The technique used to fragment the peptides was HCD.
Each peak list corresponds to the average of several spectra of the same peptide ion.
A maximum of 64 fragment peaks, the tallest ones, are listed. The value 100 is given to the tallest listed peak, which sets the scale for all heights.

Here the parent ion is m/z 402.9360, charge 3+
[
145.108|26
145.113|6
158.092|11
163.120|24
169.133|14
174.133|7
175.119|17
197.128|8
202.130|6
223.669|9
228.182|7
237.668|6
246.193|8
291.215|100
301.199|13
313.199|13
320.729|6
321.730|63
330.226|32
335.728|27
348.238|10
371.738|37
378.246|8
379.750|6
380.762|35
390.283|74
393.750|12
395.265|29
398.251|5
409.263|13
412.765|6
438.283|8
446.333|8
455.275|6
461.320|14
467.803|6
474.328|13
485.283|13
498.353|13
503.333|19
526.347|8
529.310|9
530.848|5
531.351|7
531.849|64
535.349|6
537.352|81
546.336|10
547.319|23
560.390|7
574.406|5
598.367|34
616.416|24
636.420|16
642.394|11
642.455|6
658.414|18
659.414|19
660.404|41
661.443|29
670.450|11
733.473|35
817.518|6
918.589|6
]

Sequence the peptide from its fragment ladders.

Precursor record: m/z 402.9360 | charge 3+ | neutral mass 1205.786 Da.

y series, C-terminal residue first, counted from water plus a proton (19.018):
y1 291.215: +272.197 = K(+144.10)
y2 390.283: +99.068 = V
y3 537.352: +147.069 = F
y4 636.420: +99.068 = V
y5 733.473: +97.053 = P
Intact peptide (MH+) less the final y ion: 473.32 = possibly G + K(+144.10), after taking off the terminal +144.10 (order not shown)

b ladder from the N-terminus, baseline proton = 1.007:
b1 202.130: +201.123 = G with the terminal +144.10
b2 474.328: +272.198 = K(+144.10)
b4 670.450: +196.122 = possibly P + V (order not shown)
b5 817.518: +147.068 = F
Whole peptide (MH+, less water) minus the last b ion: 371.26 = possibly K(+144.10) + V (order not shown)

Match: [iTRAQ4plex]-GK[iTRAQ4plex]PVFVK[iTRAQ4plex], calculated mass 1205.786 Da.

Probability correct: 99%
What each peak is: 291.215 [y1], 537.352 [y3], 390.283 [y2], 733.473 [y5], 335.728 [b4^2], 145.108 [cleaved tag], 636.420 [y4], 474.328 [b2], 409.263 [b5^2], 670.450 [b4], 446.333 [a2], 174.133 [a1], 202.130 [b1], 642.455 [a4], 237.668 [b2^2], 817.518 [b5]